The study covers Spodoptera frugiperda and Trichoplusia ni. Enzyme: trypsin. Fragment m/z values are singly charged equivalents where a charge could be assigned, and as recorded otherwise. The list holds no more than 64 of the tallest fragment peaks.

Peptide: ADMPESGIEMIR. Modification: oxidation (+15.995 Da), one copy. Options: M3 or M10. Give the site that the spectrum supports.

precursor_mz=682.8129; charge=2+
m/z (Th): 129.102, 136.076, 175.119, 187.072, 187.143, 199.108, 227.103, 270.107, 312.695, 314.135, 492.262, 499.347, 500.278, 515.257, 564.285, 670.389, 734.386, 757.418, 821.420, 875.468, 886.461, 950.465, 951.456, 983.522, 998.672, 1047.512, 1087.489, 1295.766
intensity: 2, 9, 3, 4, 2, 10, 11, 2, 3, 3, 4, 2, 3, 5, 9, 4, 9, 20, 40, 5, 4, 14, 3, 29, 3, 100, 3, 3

So it is M10: ADMPESGIEM(ox)IR. Ion evidence (y7 at 821.420, y8 at 950.465 and y9 at 1047.512) fits M10, not M3.

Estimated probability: 99%
Assigned peaks: 175.119 -> y1; 187.072 -> b2; 199.108 -> internal PE-28; 227.103 -> internal PE; 314.135 -> internal PES; 515.257 -> y9-18(2+); 564.285 -> y4; 670.389 -> y6-64; 734.386 -> y6; 757.418 -> y7-64; 821.420 -> y7; 886.461 -> y8-64; 950.465 -> y8; 983.522 -> y9-64; 1047.512 -> y9